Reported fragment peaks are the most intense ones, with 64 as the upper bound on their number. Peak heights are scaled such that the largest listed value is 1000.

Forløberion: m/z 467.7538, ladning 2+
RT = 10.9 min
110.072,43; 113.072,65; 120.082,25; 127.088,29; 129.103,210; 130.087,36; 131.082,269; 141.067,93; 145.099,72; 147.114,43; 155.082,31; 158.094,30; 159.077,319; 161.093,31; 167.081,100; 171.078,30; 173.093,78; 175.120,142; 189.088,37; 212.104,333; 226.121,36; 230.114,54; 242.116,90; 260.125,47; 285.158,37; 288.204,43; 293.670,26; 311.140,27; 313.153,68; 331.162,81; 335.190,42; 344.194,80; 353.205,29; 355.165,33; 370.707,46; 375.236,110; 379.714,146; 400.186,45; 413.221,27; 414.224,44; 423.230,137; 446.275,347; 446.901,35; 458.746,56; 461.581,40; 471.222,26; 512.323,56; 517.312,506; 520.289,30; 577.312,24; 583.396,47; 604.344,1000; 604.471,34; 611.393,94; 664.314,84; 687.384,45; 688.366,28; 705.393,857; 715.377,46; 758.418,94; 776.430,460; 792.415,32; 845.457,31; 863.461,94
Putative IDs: {"ASATSAASIR": "99%"}
Modified residues: none
Precursor mass error: +5.4 ppm
Matched intensity: 81%
Bonds covered: 9 of 9
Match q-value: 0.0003
Termini: one end was not made by the enzyme
Stretches of unproven order: none
Peak assignments:
110.072,43 (none); 113.072,65 (none); 120.082,25 (none); 127.088,29 (none); 129.103,210 (none); 130.087,36 (none); 131.082,269 (a2); 141.067,93 (b2-H2O); 145.099,72 (int. AT-CO); 147.114,43 (none); 155.082,31 (int. AT-H2O); 158.094,30 (y1-NH3); 159.077,319 (b2); 161.093,31 (int. TS-CO); 167.081,100 (none); 171.078,30 (int. TS-H2O); 173.093,78 (int. AT); 175.120,142 (y1); 189.088,37 (int. TS); 212.104,333 (b3-H2O); 226.121,36 (none); 230.114,54 (b3); 242.116,90 (int. SAT-H2O); 260.125,47 (int. SAT); 285.158,37 (none); 288.204,43 (y2); 293.670,26 (y6-H2O++); 311.140,27 (none); 313.153,68 (b4-H2O); 331.162,81 (b4); 335.190,42 (none); 344.194,80 (y7-H2O++); 353.205,29 (none); 355.165,33 (none); 370.707,46 (none); 375.236,110 (y3); 379.714,146 (y8-H2O++); 400.186,45 (b5-H2O); 413.221,27 (none); 414.224,44 (none); 423.230,137 (y9-H2O++); 446.275,347 (y4); 446.901,35 (none); 458.746,56 (parent-H2O++); 461.581,40 (none); 471.222,26 (b6-H2O); 512.323,56 (none); 517.312,506 (y5); 520.289,30 (none); 577.312,24 (none); 583.396,47 (none); 604.344,1000 (y6); 604.471,34 (none); 611.393,94 (none); 664.314,84 (none); 687.384,45 (y7-H2O); 688.366,28 (y7-NH3); 705.393,857 (y7); 715.377,46 (none); 758.418,94 (y8-H2O); 776.430,460 (y8); 792.415,32 (none); 845.457,31 (y9-H2O); 863.461,94 (y9)

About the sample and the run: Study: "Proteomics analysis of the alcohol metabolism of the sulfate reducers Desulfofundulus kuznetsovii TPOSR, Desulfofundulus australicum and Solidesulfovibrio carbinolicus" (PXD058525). Peptides were generated by digestion with trypsin. Mass spectrometer: Orbitrap Exploris 480. Fragmentation method: HCD.